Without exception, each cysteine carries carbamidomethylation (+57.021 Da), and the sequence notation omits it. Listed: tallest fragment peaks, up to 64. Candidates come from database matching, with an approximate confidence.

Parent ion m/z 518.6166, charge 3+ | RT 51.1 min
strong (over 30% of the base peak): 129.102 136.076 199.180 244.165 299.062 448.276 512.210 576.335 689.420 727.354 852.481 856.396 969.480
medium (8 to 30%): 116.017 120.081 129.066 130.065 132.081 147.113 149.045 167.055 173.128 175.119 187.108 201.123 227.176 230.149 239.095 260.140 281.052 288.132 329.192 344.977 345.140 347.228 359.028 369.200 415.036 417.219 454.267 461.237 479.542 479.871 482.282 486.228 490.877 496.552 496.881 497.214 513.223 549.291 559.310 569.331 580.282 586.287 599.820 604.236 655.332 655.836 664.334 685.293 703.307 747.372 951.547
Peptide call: LLETKLQ(+0.98)FYQNR (high, 99%)
Modified residues: deamidation on Q7
Molecular formula: C71H112N18O21
Calculated mass: 1552.8249 Da
Mass error: +1.9 ppm
Cleavages seen: 9 of 11
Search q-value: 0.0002
Observed mass: 1552.828 Da
Labelled peaks: 120.081 (imm(F)), 136.076 (imm(Y)), 175.119 (y1), 199.180 (a2), 227.176 (b2), 417.219 (y3), 549.291 (y8++), 580.282 (y4), 599.820 (y9++), 655.332 (y10-H2O++), 655.836 (y10-H2O++ 13C), 664.334 (y10++), 727.354 (y5), 856.396 (y6), 969.480 (y7)

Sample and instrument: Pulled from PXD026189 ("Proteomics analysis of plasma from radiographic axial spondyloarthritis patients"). Sample organism: Homo sapiens. Sample conditions: material: depleted plasma; treatment: adalimumab; clinical group: axial spondyloarthritis, non-responder. The proteins underwent trypsin digestion. MS used: Q Exactive HF.